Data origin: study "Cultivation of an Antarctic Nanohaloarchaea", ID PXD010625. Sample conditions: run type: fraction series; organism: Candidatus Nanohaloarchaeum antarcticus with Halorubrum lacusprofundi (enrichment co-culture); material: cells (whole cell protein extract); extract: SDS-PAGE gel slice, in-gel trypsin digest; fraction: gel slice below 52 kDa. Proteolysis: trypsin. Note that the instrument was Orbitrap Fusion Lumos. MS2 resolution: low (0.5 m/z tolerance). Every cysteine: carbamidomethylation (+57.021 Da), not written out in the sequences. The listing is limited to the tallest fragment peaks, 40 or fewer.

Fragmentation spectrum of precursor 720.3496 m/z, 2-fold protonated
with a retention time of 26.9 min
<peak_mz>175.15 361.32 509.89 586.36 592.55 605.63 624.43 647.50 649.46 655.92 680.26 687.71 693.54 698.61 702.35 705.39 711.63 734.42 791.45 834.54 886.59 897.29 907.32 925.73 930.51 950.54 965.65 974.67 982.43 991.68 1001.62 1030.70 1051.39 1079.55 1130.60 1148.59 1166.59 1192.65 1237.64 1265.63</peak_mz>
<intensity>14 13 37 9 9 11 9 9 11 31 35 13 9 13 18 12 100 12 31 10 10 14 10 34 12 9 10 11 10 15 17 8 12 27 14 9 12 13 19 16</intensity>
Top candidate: EYEARGPFESVR
Est. probability: 99%
Molecular formula: C63H94N18O21
Calculated mass: 1438.6841 Da
Intensity explained: 56%
Bond coverage: 8 of 11
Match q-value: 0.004
Observed mass: 1438.685 Da
Stretches of unproven order: Y2-E3, A4-R5, P7-F8
Assigned peaks: 175.15 -> y1; 361.32 -> y3; 509.89 -> y9(2+); 649.46 -> b5; 655.92 -> y11(2+); 711.63 -> precursor-H2O(2+); 734.42 -> y6; 791.45 -> y7; 930.51 -> y8-NH3; 950.54 -> b8; 1001.62 -> y9-NH3; 1079.55 -> b9; 1130.60 -> y10-NH3; 1148.59 -> b10-H2O; 1166.59 -> b10; 1237.64 -> a11; 1265.63 -> b11